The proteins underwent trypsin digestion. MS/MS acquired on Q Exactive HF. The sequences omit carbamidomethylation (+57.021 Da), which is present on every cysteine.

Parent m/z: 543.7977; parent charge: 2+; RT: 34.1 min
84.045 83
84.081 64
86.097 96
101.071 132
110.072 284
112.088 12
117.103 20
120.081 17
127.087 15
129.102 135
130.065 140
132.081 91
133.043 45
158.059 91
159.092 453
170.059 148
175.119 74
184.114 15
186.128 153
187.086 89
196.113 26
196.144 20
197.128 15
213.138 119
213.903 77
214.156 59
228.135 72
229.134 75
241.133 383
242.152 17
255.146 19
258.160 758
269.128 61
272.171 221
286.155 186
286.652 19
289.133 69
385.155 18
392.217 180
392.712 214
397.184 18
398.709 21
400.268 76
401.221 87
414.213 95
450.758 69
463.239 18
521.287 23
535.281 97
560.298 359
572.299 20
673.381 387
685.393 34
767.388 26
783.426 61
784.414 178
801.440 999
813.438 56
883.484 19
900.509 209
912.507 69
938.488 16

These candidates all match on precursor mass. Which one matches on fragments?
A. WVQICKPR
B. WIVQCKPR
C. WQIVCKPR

Candidate A. The b and y ion matches total 11 for A, 6 for B and 6 for C.

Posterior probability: 0.99
Assigned peaks: y_6 = 801.44 | a_2 = 258.16 | imm(W) = 159.09 | y_5 = 673.38 | y_4 = 560.30 | y_2 = 272.17 | y_6-NH3(2+) = 392.71 | y_7 = 900.51 | b_2 = 286.16 | y_6-NH3 = 784.41 | imm(Q) = 101.07 | prec-NH3(2+) = 535.28 | imm(L/I) = 86.10 | b_3 = 414.21 | y_6(2+) = 401.22 | imm(Q-NH3) = 84.05 | y_3 = 400.27 | y_1 = 175.12 | int. VQ = 228.14 | int. CK = 289.13 | y_7(2+) = 450.76 | imm(K-NH3) = 84.08 | int. QI-CO = 214.16 | imm(C(cam)) = 133.04 | y_2-NH3 = 255.15 | y_7-NH3 = 883.48 | b_3-NH3 = 397.18 | int. QI = 242.15 | imm(R-NH3) = 112.09